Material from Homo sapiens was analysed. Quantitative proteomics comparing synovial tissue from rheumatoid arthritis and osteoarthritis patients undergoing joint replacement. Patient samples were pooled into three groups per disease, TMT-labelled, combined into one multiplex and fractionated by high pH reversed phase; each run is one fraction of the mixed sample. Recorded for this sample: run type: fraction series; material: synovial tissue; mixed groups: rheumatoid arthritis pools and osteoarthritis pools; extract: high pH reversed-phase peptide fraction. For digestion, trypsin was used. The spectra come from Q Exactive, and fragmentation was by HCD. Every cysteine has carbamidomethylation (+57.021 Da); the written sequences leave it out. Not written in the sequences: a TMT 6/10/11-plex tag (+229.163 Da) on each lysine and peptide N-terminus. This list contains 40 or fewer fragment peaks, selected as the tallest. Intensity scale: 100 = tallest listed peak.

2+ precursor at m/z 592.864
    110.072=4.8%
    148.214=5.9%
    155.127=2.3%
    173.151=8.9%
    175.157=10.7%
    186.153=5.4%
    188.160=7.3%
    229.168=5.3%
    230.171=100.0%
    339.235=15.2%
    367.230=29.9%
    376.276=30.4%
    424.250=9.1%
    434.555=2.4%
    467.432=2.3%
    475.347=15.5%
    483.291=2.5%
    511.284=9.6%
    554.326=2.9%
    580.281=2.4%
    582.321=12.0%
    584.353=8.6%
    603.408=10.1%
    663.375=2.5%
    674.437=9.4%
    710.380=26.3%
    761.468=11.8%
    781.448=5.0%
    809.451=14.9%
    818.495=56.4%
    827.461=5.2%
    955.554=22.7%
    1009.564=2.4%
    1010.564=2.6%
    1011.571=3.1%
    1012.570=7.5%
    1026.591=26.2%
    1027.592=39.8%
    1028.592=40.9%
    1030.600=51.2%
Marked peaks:
- 230.171: cleaved tag
- 818.495: y6
- 376.276: y1
- 367.230: b1
- 710.380: b5
- 475.347: y2
- 339.235: a1
- 809.451: b6
- 582.321: b4
- 761.468: y5
- 603.408: y3
- 511.284: b3
- 674.437: y4
- 424.250: b2
- 584.353: p-NH3^2
- 781.448: a6
- 110.072: imm(H)
- 554.326: a4
- 483.291: a3
Top candidate: HGSAQVK (prob. 99%)
Modified residues: only the fixed ones
Explained intensity: 59%
Cleavage: one end was not made by the enzyme
Residues whose order the peaks leave open: none